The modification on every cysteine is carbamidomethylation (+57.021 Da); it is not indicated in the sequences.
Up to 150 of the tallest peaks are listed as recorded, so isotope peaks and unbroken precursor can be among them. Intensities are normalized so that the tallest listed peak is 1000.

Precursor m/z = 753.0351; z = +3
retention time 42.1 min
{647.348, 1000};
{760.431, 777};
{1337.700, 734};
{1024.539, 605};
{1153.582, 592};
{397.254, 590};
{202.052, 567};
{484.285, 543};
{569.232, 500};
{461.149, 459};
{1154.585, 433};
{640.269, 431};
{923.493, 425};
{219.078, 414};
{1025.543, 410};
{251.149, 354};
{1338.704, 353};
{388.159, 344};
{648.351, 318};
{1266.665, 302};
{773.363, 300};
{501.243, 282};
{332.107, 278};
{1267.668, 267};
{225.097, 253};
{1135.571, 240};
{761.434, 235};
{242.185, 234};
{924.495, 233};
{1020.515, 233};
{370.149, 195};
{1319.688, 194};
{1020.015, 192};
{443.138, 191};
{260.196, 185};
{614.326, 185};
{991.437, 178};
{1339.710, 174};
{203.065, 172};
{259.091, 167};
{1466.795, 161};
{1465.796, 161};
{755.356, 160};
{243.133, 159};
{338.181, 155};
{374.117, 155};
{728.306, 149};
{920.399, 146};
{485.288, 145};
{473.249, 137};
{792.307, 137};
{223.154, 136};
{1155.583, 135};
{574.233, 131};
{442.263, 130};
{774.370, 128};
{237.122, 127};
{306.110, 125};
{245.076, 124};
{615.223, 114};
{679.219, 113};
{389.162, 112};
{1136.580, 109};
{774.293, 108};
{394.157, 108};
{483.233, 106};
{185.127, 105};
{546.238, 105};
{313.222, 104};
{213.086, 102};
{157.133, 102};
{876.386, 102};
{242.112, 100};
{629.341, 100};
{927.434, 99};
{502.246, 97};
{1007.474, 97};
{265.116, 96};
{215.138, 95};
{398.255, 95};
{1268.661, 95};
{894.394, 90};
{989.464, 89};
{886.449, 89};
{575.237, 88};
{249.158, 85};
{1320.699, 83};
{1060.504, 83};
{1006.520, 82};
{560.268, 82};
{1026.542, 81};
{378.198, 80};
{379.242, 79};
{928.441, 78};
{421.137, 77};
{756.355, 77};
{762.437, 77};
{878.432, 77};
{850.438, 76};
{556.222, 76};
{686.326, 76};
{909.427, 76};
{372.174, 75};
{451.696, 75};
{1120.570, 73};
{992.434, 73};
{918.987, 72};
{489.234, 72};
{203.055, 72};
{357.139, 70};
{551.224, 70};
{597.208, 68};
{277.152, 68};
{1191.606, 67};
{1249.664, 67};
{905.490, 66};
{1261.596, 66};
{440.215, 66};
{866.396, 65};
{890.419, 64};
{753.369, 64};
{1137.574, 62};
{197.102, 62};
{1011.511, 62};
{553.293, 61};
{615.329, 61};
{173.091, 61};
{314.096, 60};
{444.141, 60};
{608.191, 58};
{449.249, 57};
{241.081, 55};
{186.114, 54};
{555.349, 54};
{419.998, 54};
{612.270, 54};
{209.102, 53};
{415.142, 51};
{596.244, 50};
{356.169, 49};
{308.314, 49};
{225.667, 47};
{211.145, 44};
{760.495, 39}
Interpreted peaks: 157.133 = internal AI-CO, 185.127 = internal AI, 197.102 = internal SH-CO, 203.065 = internal SD, 215.138 = internal EL-CO, 219.078 = b2, 223.154 = internal HL-CO, 225.097 = internal SH, 237.122 = internal TY-CO, 241.081 = internal EE-H2O, 242.112 = b3-CH4SO, 242.185 = y2-H2O, 243.133 = internal EL, 245.076 = internal DE, 249.158 = internal YI-CO, 251.149 = internal HL, 259.091 = internal EE, 260.196 = y2, 265.116 = internal TY, 277.152 = internal YI, 306.110 = b3, 313.222 = internal LKA, 314.096 = internal SDE-H2O, 332.107 = internal SDE, 338.181 = internal SHL, 357.139 = b4-CH4SO, 370.149 = internal YSH-H2O, 372.174 = internal EEL, 374.117 = internal DEE, 378.198 = internal TYI, 379.242 = y3-H2O, 388.159 = internal YSH, 389.162 = internal YSH M+1, 394.157 = internal ETY, 397.254 = y3, 398.255 = y3 M+1, 421.137 = b4, 440.215 = internal YIY, 442.263 = internal ELKA, 451.696 = b8-H2O(2+), 461.149 = internal SDEE, 484.285 = y4, 485.288 = y4 M+1, 501.243 = internal IYSH, 502.246 = internal IYSH M+1, 615.223 = b6-CH4SO, 629.341 = y5-H2O, 647.348 = y5, 648.351 = y5 M+1, 679.219 = b6, 728.306 = b7-CH4SO, 760.431 = y6, 761.434 = y6 M+1, 762.437 = y6 M+2, 774.293 = b7-H2O, 792.307 = b7, 905.490 = y7-H2O, 918.987 = y15(2+), 920.399 = b8, 923.493 = y7, 924.495 = y7 M+1, 927.434 = b9-CH4SO, 928.441 = b9-CH4SO M+1, 991.437 = b9, 992.434 = b9 M+1, 1006.520 = y8-H2O, 1020.015 = y17(2+), 1020.515 = y17(2+) M+1, 1024.539 = y8, 1025.543 = y8 M+1, 1026.542 = y8 M+2, 1135.571 = y9-H2O, 1136.580 = y9-H2O M+1, 1137.574 = y9-H2O M+2, 1153.582 = y9, 1154.585 = y9 M+1, 1155.583 = y9 M+2, 1266.665 = y10, 1267.668 = y10 M+1, 1268.661 = y10 M+2, 1319.688 = y11-H2O, 1320.699 = y11-H2O M+1, 1337.700 = y11, 1338.704 = y11 M+1, 1339.710 = y11 M+2, 1465.796 = y12, 1466.795 = y12 M+1
Peptide call: AM[Oxidation]SDEELKAIETYIYSHLK (0.99)
Molecular formula: C100H157N23O34S
Error: -6.6 ppm
Matched intensity: 75%
Species: Flavobacterium johnsoniae
Neutral mass: 2256.083 Da

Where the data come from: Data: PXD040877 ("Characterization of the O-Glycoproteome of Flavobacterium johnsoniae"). The sample originates from Flavobacterium johnsoniae UW101. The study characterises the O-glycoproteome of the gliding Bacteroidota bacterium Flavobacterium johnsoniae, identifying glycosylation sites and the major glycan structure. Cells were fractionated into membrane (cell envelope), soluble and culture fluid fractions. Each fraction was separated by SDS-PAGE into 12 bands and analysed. Conditions of this sample: strain: UW101; material: soluble fraction; extract: SDS-PAGE gel bands, trypsin digest. Peptides were generated by digestion with trypsin. The instrument was Orbitrap Fusion Lumos.